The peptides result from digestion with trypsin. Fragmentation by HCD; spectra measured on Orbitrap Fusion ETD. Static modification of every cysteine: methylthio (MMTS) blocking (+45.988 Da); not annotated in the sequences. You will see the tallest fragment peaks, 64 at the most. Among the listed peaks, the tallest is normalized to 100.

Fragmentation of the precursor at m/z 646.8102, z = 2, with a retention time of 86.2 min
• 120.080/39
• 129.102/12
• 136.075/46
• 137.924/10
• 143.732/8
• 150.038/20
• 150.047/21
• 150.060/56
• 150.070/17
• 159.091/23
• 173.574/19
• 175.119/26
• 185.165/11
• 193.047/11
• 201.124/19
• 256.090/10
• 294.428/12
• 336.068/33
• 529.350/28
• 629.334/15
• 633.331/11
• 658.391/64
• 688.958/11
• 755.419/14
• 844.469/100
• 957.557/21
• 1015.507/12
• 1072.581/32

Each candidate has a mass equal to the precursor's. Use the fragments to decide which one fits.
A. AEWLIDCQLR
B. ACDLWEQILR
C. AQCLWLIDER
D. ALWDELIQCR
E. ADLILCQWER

Candidate B. The counts of b and y ions that match are 1 for A, 7 for B, 1 for C, 1 for D and 1 for E.

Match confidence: 0.99
What each peak is:
y6+: 844.469
y5+: 658.391
b3+: 336.068
y8+: 1072.581
y4+: 529.350
y1+: 175.119
imm. W: 159.091
y7+: 957.557
a2+: 193.047